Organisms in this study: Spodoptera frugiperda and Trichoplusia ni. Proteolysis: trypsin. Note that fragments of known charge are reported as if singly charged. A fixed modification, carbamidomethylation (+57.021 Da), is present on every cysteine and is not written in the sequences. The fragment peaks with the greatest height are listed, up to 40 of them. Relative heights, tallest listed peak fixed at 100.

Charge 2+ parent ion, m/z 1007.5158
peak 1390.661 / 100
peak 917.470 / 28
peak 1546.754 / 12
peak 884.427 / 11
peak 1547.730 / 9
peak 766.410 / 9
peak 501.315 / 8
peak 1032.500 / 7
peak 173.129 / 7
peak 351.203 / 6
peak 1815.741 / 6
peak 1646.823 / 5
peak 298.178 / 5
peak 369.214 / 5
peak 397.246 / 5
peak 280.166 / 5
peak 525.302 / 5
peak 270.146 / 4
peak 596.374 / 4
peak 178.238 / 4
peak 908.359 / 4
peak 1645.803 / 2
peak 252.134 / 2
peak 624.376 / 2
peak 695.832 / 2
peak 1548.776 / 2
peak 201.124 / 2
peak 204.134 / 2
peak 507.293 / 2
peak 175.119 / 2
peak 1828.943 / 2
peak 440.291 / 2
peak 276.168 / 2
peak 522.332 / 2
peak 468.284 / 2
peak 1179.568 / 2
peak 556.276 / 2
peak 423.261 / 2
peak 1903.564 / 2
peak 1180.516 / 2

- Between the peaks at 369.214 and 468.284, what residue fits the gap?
  Measured gap 99.070 versus residue mass 99.068: a match to valine (V).

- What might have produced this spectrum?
  APTVVGVPNFN[Deamidated]ATEDAAALR
Probability correct: 0.99

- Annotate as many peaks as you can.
  internal-TV-28 = 173.13; y1 = 175.12; internal-TV = 201.12; b3-18 = 252.13; b3 = 270.15; internal-PTV-18 = 280.17; internal-PTV = 298.18; b4-18 = 351.20; b4 = 369.21; internal-PTVV = 397.25; b5 = 468.28; y5 = 501.32; b6-18 = 507.29; b6 = 525.30; a7 = 596.37; b7 = 624.38; y13^2 = 695.83; y9 = 917.47; y10 = 1032.50; y11 = 1179.57; y13 = 1390.66; y15 = 1546.75; y16 = 1645.80

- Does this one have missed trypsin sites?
  None.

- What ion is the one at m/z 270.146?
  Assignment for m/z 270.146: b3, i.e. the first 3 residues (APT), charge 1+.

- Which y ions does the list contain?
  y1, y5, y9, y10, y11, y13, y15 and y16.

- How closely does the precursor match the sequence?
  Calculated m/z: 1007.5156; error: +0.2 ppm.